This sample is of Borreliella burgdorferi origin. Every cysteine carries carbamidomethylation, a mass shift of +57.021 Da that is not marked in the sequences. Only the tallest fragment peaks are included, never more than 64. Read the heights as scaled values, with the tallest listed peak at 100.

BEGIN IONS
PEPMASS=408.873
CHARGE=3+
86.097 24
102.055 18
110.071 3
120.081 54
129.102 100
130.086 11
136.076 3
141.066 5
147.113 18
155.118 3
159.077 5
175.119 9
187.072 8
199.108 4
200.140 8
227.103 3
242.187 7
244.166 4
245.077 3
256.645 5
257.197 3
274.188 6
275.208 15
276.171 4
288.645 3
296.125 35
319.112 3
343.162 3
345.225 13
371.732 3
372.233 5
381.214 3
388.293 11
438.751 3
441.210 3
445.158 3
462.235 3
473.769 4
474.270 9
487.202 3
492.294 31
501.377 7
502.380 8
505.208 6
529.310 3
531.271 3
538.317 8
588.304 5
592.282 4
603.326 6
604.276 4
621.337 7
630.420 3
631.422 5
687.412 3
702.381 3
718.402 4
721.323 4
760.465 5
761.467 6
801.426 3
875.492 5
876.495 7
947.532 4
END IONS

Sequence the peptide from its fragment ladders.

The precursor appears at m/z 408.873 with charge 3+; its neutral mass is 1223.597 Da.

From a start of water plus a proton (19.018), the y ions read from the C-terminal end:
y1 175.119: +156.101 = R
y2 274.188: +99.069 = V
y3 345.225: +71.037 = A
y4 492.294: +147.069 = F
y5 621.337: +129.043 = E
From the final y ion to the whole peptide (MH+): 603.27 = a gap (residues unknown)

b ladder as read from the N-terminus, with a proton (1.007) as the base:
b? 505.208: +504.201 = a gap (residues unknown)
b? 604.276: +99.068 = V

These singly charged ions give only part of the sequence: <gap 504.201>VEFAVR.

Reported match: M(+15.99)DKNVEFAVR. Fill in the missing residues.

The gap of 504.201 is M(+15.99)DKN, calculated 504.200.
The peptide's calculated mass is 1223.597 Da.

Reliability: high
Annotation: [(175.12, "y(1)"), (274.19, "y(2)"), (345.23, "y(3)"), (492.29, "y(4)"), (621.34, "y(5)"), (505.21, "b(4)"), (604.28, "b(5)"), (603.33, "y(5)-H2O"), (441.21, "b(4)-CH4SO"), (487.20, "b(4)-H2O"), (343.16, "int(NVE)"), (102.06, "Imm-E"), (120.08, "Imm-F")]